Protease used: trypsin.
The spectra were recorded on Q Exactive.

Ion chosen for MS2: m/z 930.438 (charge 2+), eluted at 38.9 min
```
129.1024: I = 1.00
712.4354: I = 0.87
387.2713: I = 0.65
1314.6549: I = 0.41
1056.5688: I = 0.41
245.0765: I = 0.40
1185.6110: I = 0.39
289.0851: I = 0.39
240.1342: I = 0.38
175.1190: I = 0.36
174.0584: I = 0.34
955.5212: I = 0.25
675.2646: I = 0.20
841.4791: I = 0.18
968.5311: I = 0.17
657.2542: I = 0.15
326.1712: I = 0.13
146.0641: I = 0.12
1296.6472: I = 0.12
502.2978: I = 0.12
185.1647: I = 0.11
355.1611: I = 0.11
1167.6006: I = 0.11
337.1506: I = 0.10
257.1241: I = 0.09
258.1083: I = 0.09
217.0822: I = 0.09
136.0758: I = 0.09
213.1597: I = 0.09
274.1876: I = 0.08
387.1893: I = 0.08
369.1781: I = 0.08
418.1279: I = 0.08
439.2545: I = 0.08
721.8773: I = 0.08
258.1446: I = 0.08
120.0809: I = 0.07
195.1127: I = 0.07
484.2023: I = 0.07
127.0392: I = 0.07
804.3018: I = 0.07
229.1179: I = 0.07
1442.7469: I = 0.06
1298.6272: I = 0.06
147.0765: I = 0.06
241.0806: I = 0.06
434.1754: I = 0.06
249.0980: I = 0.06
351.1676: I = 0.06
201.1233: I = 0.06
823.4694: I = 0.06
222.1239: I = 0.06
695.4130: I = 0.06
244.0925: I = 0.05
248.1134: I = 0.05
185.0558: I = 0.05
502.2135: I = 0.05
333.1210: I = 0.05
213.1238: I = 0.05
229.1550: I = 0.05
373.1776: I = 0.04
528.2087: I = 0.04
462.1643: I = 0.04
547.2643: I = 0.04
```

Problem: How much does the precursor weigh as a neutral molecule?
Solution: It is 1858.861 Da, since (m/z − 1.00728) × 2 gives that value.

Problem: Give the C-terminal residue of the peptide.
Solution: That is arginine (R).

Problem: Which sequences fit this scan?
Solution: [Acetyl]-MDEKEETNEPLDLVR, secure, 99%

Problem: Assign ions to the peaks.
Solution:
y6 712.4354
y3 387.2713
y11 1314.6549
y9 1056.5688
internal DE 245.0765
y10 1185.6110
b2 289.0851
internal EK-H2O 240.1342
y1 175.1190
b1 174.0584
y8 955.5212
b5 675.2646
y7 841.4791
b5-H2O 657.2542
internal PLD 326.1712
a1 146.0641
y11-H2O 1296.6472
y4 502.2978
internal LV-CO 185.1647
y10-H2O 1167.6006
internal DE-CO 217.0822
internal LV 213.1597
y2 274.1876
internal EKE 387.1893
internal EKE-H2O 369.1781
b3 418.1279
internal PLDL 439.2545
y12++ 721.8773
internal EK 258.1446
b6 804.3018
internal LD 229.1179
y12 1442.7469
internal LD-CO 201.1233
y7-H2O 823.4694
y6-NH3 695.4130
internal NE 244.0925
internal DEKE 502.2135
b4-H2O 528.2087

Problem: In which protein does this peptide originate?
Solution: LSM complex subunit LSM3 (LSM3, A0A177DDX1, Alternaria alternata), residues 1 to 15.